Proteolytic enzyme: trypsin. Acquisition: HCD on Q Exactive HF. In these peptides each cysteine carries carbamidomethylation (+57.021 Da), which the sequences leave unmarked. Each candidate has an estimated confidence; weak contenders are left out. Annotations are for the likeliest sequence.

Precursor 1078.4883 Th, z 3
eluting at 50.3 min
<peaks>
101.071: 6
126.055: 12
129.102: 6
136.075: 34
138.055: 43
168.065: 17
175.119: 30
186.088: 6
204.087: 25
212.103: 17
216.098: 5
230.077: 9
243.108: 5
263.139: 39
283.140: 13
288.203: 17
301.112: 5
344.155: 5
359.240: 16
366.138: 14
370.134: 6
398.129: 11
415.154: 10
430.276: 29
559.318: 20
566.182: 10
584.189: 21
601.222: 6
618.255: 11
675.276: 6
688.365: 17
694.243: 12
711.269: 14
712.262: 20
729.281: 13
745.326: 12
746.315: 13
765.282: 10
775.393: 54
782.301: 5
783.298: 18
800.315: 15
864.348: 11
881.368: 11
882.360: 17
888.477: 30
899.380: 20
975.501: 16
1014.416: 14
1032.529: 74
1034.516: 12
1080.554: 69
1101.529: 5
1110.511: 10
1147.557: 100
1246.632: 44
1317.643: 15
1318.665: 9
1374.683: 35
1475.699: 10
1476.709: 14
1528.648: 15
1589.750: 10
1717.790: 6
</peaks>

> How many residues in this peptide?
The peptide has 35 residues.

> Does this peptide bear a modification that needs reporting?
No reportable modification.

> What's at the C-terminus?
R (arginine).

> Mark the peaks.
y11: 1147.56
y10: 1032.53
y7: 775.39
y12: 1246.63
y14: 1374.68
Y immonium: 136.08
y8: 888.48
y1: 175.12
y4: 430.28
b7-17: 584.19
b11: 899.38
b9-17: 712.26
y5: 559.32
b10-17: 783.30
y6: 688.37
y2: 288.20
b11-17: 882.36
internal PN: 212.10
y9: 975.50
y3: 359.24
y13: 1317.64
b10: 800.32
b12: 1014.42
b9-18: 711.27
b9: 729.28
internal PNA: 283.14
b11-18: 881.37
b5-17: 398.13
y23^2: 1110.51
b5: 415.15
y16: 1589.75
b3: 230.08
internal NA: 186.09
b7: 601.22
internal GANT: 344.16
internal NT: 216.10
internal DNA: 301.11
b10-18: 782.30
internal NAG: 243.11
y23-18^2: 1101.53

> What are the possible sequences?
- GGDNAGEGAAVDPNAGYGANTGAVDGSLSEEAALR - very strong, 99%

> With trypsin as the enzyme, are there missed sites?
No missed cleavages.

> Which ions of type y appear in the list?
y1, y2, y3, y4, y5, y6, y7, y8, y9, y10, y11, y12, y13, y14, y16 and y23.

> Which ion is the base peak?
m/z 1147.557 corresponds to y11, i.e. the last 11 residues (DGSLSEEAALR), charge 1+.

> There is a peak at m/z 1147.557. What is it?
The identity of the m/z 1147.557 peak is y11: the last 11 residues (DGSLSEEAALR), charge 1+.